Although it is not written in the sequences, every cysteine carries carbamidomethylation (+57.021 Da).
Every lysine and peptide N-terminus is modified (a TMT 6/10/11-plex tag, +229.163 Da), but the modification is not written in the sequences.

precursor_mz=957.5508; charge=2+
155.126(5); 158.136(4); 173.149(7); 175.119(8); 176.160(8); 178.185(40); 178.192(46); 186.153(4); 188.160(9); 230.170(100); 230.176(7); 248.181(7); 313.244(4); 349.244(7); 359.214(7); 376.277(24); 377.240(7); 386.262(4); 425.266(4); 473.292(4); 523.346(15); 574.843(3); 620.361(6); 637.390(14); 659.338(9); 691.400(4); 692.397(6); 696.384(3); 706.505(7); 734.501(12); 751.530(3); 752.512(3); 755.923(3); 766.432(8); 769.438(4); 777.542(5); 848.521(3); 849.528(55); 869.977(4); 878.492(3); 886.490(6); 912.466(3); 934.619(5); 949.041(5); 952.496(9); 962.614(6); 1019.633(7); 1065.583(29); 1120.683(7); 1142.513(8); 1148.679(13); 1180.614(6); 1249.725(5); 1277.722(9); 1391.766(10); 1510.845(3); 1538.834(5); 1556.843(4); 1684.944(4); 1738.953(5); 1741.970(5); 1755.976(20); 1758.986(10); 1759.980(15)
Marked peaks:
376.28,y1
523.35,y2
637.39,y3
766.43,y4
952.50,y6
1065.58,y7
1180.61,y8
769.44,y9++
377.24,b1
734.50,b2
849.53,b3
962.61,b4
1019.63,b5
1148.68,b6
574.84,b6++
1277.72,b7
1391.77,b8
696.38,b8++
1538.83,b9
620.36,y3-NH3
349.24,a1
706.51,a2
934.62,a4
1120.68,a6
1249.73,a7
1510.85,a9
949.04,precursor-NH3++
230.17,tag ion
Best match: FKDLGEENFK
Confidence: near certain
PTMs: only the fixed ones; Molecular formula: C80[13C]12H143N16[15N]3O24; Monoisotopic mass: 1913.0867 Da; Error: +0.2 ppm; Bond coverage: 9 of 9; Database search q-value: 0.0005; Protein: Albumin (ALB, P02768); Measured neutral mass: 1913.087 Da; Order not shown by the fragments: none

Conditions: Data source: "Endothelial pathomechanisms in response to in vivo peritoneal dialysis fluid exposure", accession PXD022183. The origin of the sample is Homo sapiens. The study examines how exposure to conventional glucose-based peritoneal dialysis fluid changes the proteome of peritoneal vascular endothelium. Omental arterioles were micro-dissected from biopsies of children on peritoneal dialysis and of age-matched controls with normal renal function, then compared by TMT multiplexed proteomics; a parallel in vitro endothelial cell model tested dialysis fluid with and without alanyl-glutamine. The proteins underwent trypsin digestion. The instrument was Q Exactive, and the fragmentation method was HCD.